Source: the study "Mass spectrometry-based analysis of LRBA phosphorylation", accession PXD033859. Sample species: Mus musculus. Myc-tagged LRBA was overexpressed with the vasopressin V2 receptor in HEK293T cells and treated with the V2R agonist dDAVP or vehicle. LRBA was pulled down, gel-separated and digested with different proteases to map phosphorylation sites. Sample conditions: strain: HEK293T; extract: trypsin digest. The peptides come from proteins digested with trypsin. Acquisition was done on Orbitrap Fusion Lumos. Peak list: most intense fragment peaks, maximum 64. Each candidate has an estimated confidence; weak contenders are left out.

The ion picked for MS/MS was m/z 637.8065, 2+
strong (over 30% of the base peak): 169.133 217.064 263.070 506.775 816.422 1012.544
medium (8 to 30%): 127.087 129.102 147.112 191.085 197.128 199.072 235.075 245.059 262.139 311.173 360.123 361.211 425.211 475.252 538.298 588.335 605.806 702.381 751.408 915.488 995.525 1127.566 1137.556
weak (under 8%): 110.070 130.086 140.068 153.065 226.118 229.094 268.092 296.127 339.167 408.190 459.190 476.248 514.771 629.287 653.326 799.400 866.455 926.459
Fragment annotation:
ion	m/z
y1+ +K	147.112
y2+ +D	262.139
y3+ +V	361.211
y4+ +N	475.252
y5+ +I	588.335
y6+ +N	702.381
y7+ +N	816.422
y8+ +V	915.488
y9+ +P	1012.544
y9++	506.775
y10+ +D	1127.566
b2+ +M(ox)D	263.070
b3+ +P	360.123
b4+ +V	459.190
y1-H2O+	129.102
y1-NH3+	130.086
y7-NH3+	799.400
y9-NH3+	995.525
b2-CH4SO+	199.072
b2-H2O+	245.059
a2+	235.075
precursor-CH4SO++	605.806
precursor-NH3++	629.287
int(PV-CO)	169.133
int(PV)	197.128
int(NN)	229.094
int(PVN)	311.173
int(PVNN)	425.211
int(PVNNI)	538.298
Candidate peptides:
* M(ox)DPVNNINVDK: secure
Modified residues: oxidation on M1 | Calculated mass: 1273.5973 Da | Precursor error: +0.9 ppm | Bond coverage: 10 of 10 | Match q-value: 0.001 | Protein: Lipopolysaccharide-responsive and beige-like anchor protein (Lrba, Q9ESE1) | Location: 239-249 | Taxon: Mus musculus | Order taken from the database: none